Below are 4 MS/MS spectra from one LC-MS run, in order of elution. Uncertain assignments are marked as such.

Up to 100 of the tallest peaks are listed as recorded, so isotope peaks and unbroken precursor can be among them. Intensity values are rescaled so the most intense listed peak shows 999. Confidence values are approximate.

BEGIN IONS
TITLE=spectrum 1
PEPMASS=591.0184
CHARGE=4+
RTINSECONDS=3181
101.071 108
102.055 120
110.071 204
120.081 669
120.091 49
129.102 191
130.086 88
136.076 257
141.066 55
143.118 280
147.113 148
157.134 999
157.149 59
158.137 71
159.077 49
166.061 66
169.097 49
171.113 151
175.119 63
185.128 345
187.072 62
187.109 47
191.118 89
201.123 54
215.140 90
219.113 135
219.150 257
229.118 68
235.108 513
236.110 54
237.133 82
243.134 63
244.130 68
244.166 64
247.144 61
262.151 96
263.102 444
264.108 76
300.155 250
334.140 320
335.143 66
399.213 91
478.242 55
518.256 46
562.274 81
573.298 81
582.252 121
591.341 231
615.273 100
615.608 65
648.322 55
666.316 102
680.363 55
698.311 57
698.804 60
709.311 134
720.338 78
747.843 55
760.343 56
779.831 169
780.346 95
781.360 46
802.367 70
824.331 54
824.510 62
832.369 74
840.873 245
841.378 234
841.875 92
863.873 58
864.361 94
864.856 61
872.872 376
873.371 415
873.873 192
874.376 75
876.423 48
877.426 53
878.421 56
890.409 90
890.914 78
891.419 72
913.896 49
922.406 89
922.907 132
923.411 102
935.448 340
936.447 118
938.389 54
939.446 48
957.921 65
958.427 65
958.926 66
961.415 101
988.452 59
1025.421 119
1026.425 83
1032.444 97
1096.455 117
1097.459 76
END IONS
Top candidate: ALDFAVGEYNK(cam)ASNDM(ox)YHSR (prob. 75%)
Peaks accounted for:
102.055: immonium E
110.071: immonium H
120.081: immonium F
136.076: immonium Y
141.066: int AS-H2O
143.118: int AV-CO
157.134: a2
158.137: a2 isotope
159.077: int AS
171.113: int AV
175.119: y1
185.128: b2
187.072: int GE
191.118: int FA-CO
201.123: int LD-CO
219.113: int FA
229.118: int LD
235.108: int DF-CO
236.110: int DF-CO isotope
262.151: y2
263.102: int DF
264.108: int DF isotope
300.155: b3
334.140: int DFA
335.143: int DFA isotope
399.213: y3
518.256: b5
562.274: y4
582.252: y14³⁺
615.273: y15³⁺
615.608: y15³⁺ isotope
698.311: y11²⁺
709.311: y5
747.843: y12-CH4SO²⁺
760.343: y6-CH4SO
779.831: y12²⁺
824.331: y6
840.873: y14-CH4SO²⁺
841.378: y14-CH4SO²⁺ isotope
841.875: y14-CH4SO²⁺ 2nd isotope
863.873: y14-H2O²⁺
864.361: y14-NH3²⁺
864.856: y14-NH3²⁺ isotope
872.872: y14²⁺
873.371: y14²⁺ isotope
873.873: y14²⁺ 2nd isotope
874.376: y7-CH4SO
890.409: y15-CH4SO²⁺
890.914: y15-CH4SO²⁺ isotope
891.419: y15-CH4SO²⁺ 2nd isotope
913.896: y15-NH3²⁺
922.406: y15²⁺
922.907: y15²⁺ isotope
923.411: y15²⁺ 2nd isotope
938.389: y7
957.921: y16²⁺
958.427: y16²⁺ isotope
958.926: y16²⁺ 2nd isotope
961.415: y8-CH4SO
1025.421: y8
1026.425: y8 isotope
1032.444: y9-CH4SO
1096.455: y9
1097.459: y9 isotope

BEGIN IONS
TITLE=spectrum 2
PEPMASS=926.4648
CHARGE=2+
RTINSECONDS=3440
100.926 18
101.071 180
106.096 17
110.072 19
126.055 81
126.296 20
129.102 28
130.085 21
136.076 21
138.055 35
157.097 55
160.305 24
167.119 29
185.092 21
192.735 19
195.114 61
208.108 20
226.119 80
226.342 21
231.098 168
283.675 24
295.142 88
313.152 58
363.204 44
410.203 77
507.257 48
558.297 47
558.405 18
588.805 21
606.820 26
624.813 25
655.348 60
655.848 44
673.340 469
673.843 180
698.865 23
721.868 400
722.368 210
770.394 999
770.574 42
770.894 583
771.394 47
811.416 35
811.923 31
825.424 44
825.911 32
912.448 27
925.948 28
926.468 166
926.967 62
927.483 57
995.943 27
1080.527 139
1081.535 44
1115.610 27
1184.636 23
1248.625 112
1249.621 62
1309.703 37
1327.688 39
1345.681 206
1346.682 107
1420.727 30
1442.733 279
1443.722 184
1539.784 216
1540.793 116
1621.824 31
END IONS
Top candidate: SPQPPPPAPAPARDELPD (prob. 90%)
Calculated mass: 1850.9163 Da
Peaks accounted for:
101.071: immonium Q
157.097: a2
167.119: int PP-CO
185.092: b2
195.114: int PP
226.119: int PQ
231.098: y2
295.142: b3-H2O
313.152: b3
363.204: int PPPA
410.203: b4
507.257: b5
624.813: y12²⁺
673.340: y13²⁺
673.843: y13²⁺ isotope
721.868: y14²⁺
722.368: y14²⁺ isotope
770.394: y15²⁺
770.894: y15²⁺ isotope
771.394: y15²⁺ 2nd isotope
811.416: b16²⁺
811.923: b16²⁺ isotope
825.424: y16-H2O²⁺
825.911: y16-NH3²⁺
912.448: y8
926.468: prec²⁺
926.967: prec²⁺ isotope
1080.527: y10
1081.535: y10 isotope
1248.625: y12
1249.621: y12 isotope
1345.681: y13
1346.682: y13 isotope
1442.733: y14
1539.784: y15
1540.793: y15 isotope
1621.824: b16

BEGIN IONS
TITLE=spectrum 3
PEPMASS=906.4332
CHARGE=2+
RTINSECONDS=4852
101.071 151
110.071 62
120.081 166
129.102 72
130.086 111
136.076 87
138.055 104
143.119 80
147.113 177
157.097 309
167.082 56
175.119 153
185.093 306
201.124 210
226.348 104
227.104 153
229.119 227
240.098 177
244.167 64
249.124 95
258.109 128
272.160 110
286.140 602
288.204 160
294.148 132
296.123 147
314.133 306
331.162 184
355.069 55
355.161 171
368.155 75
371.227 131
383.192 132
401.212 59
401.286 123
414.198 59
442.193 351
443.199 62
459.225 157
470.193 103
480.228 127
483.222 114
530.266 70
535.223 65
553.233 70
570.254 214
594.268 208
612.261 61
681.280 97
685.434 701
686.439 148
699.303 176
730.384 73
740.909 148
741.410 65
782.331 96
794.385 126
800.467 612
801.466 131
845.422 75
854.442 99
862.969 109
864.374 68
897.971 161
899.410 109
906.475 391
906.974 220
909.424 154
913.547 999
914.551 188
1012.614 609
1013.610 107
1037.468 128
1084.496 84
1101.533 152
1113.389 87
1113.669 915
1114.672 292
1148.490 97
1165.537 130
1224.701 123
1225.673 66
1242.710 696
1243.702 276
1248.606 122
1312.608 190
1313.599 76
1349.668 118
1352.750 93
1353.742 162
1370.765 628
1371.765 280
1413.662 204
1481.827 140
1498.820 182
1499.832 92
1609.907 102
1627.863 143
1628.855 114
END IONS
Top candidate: VEGLTFQQN(deam)SLNWM(ox)K (prob. 95%)
Calculated mass: 1810.8560 Da
Peaks accounted for:
101.071: immonium Q
120.081: immonium F
129.102: y1-H2O
130.086: y1-NH3
147.113: y1
201.124: a2
229.119: b2
286.140: b3
294.148: y2
480.228: y3
594.268: y4
794.385: y6
909.424: y7
1037.468: y8
1101.533: y9-CH4SO
1148.490: y9-NH3
1165.537: y9
1248.606: y10-CH4SO
1312.608: y10
1413.662: y11

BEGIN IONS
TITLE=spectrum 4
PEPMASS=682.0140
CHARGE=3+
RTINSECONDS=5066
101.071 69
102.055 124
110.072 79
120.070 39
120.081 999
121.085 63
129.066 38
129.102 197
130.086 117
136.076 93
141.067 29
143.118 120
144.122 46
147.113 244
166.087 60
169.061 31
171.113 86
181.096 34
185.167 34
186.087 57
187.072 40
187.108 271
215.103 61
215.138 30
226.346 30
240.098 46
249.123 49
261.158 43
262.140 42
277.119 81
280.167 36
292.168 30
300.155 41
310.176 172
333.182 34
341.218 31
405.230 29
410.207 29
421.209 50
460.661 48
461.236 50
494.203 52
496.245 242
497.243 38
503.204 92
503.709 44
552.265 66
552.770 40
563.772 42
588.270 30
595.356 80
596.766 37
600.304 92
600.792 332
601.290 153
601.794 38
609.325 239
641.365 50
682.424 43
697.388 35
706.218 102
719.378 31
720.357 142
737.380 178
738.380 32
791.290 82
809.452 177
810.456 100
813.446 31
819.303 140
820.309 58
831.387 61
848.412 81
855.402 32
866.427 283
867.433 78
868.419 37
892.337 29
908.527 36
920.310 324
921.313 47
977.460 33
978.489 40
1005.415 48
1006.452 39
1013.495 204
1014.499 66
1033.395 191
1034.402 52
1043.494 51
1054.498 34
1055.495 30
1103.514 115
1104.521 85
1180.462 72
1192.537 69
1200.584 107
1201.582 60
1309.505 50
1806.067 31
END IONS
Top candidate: ANPTVTLFPPSSEELQAN(deam)K (prob. 75%) or ANPTVTLFPPSSEELQ(deam)ANK (prob. 20%)
The peaks do not settle the modification site.
Peaks accounted for for the first candidate:
101.071: immonium Q
102.055: immonium E
120.081: immonium F
121.085: immonium F isotope
129.102: y1-H2O
130.086: y1-NH3
147.113: y1
169.061: b2-NH3
186.087: b2
262.140: y2
333.182: y3
461.236: y4
552.265: y10²⁺
552.770: y10²⁺ isotope
600.792: y11²⁺
601.290: y11²⁺ isotope
601.794: y11²⁺ 2nd isotope
697.388: b7
978.489: y18-NH3²⁺
1103.514: y10
1104.521: y10 isotope
1200.584: y11
1201.582: y11 isotope

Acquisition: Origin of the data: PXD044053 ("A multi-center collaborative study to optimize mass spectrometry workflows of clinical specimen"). This sample is of Homo sapiens origin. Peptides were produced with trypsin as the protease. Fragmentation | HCD.